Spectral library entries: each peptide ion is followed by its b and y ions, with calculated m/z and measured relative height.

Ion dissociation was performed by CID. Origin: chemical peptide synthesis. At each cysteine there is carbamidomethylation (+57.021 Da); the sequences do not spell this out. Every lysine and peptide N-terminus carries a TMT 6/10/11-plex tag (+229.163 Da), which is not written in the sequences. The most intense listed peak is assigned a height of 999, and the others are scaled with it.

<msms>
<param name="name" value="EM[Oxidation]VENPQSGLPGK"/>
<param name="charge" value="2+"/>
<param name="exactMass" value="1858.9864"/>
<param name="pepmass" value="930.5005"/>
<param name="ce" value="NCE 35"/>
<productMz>359.21 376.28 530.35 643.43 700.46 734.36 787.49 848.40 1012.60 1073.51 1126.64 1160.55 1217.57 1255.68 1330.65 1354.75</productMz>
<i>48 95 999 48 190 143 190 380 571 95 238 48 95 95 523 48</i>
<ann>"b1" "y1" "y3" "y4" "y5" "b4" "y6" "b5" "y8" "b7" "y9" "b8" "b9" "y10" "b10" "y11"</ann>
</msms>

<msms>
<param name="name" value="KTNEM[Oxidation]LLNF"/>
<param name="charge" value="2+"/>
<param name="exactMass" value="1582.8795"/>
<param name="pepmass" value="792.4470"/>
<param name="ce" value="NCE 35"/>
<productMz>280.13 466.28 539.80 587.43 596.34 652.89 653.33 688.48 709.91 802.52 931.56 1078.60 1191.68 1304.76</productMz>
<i>20 70 150 60 370 40 599 20 999 10 50 30 30 50</i>
<ann>"y2" "b4++" "b5++" "b1" "b6++" "b7++" "y5" "b2" "b8++" "b3" "b4" "b5" "b6" "b7"</ann>
</msms>

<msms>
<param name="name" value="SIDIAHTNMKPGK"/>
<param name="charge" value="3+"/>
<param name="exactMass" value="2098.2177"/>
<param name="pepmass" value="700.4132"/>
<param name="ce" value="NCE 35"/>
<productMz>317.20 376.28 430.29 433.30 444.31 484.27 509.83 530.35 541.30 545.31 566.85 606.82 617.37 658.40 685.90 721.42 729.43 777.96 785.44 833.97 835.48 862.48 866.49 887.61 892.02 967.54 1018.65 1081.58 1132.69 1212.62 1233.74</productMz>
<i>60 160 60 80 120 40 110 979 70 679 200 90 360 180 370 160 290 500 999 10 130 60 130 120 130 30 50 50 50 60 30</i>
<ann>"b1" "y1" "b2" "y2" "y4++" "b7++" "y5++" "y3" "b8++" "b3" "y6++" "b9++" "y7++" "b4" "y8++" "y9++" "b5" "y10++" "b10++" "b11++" "y11++" "b12++" "b6" "y4" "y12++" "b7" "y5" "b8" "y6" "b9" "y7"</ann>
</msms>

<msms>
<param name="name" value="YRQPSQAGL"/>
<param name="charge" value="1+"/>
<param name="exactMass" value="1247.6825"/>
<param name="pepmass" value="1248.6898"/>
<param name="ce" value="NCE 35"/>
<productMz>393.23 549.33 572.30 677.39 700.36 774.45 856.46 861.48 989.54 1060.57 1117.60</productMz>
<i>213 999 160 666 93 27 346 373 386 400 786</i>
<ann>"b1" "b2" "y6" "b3" "y7" "b4" "y8" "b5" "b6" "b7" "b8"</ann>
</msms>

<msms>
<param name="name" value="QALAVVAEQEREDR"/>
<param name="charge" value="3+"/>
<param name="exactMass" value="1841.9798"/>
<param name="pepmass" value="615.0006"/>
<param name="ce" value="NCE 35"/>
<productMz>175.12 288.15 290.15 358.23 416.70 419.19 429.27 516.74 542.35 566.27 651.33 707.87 712.46 743.39 777.43 811.52 834.94 882.56 1011.60 1268.70</productMz>
<i>30 90 150 40 70 20 50 10 130 20 20 30 270 70 440 80 999 30 50 40</i>
<ann>"y1" "y4++" "y2" "b1" "y6++" "y3" "b2" "y8++" "b3" "y9++" "y11++" "y12++" "b5" "y13++" "b12++" "b6" "b13++" "b7" "b8" "b10"</ann>
</msms>

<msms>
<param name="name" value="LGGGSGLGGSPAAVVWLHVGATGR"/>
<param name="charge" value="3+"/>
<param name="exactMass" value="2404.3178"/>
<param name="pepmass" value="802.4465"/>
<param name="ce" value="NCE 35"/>
<productMz>333.19 343.25 349.19 400.28 404.23 405.73 457.30 461.25 498.77 514.32 548.31 560.32 597.84 601.35 633.36 658.37 668.88 697.37 717.40 760.92 771.46 789.43 810.46 817.94 828.48 874.48 885.50 902.99 923.51 946.51 972.53 975.02 996.54 1001.56 1003.53 1032.04 1037.08 1069.58 1087.60 1095.61 1116.11 1140.62 1194.67 1211.66 1265.71 1310.73 1336.75 1409.80 1433.80 1595.87 1708.96</productMz>
<i>28 111 83 42 42 69 55 333 83 69 153 361 166 97 208 194 97 943 375 208 638 83 375 69 180 83 208 97 444 55 999 139 958 250 83 69 69 42 55 472 125 111 180 194 69 139 28 139 83 42 55</i>
<ann>"y3" "b1" "y7++" "b2" "y4" "y8++" "b3" "y5" "y9++" "b4" "y10++" "y6" "y11++" "b5" "y12++" "b6" "y13++" "y7" "y14++" "y15++" "b7" "y16++" "y8" "y17++" "b8" "y18++" "b9" "y19++" "b18++" "y20++" "b10" "y21++" "y9" "b20++" "y22++" "y23++" "b21++" "b11" "b22++" "y10" "b23++" "b12" "y11" "b13" "y12" "b14" "y13" "b15" "y14" "b16" "b17"</ann>
</msms>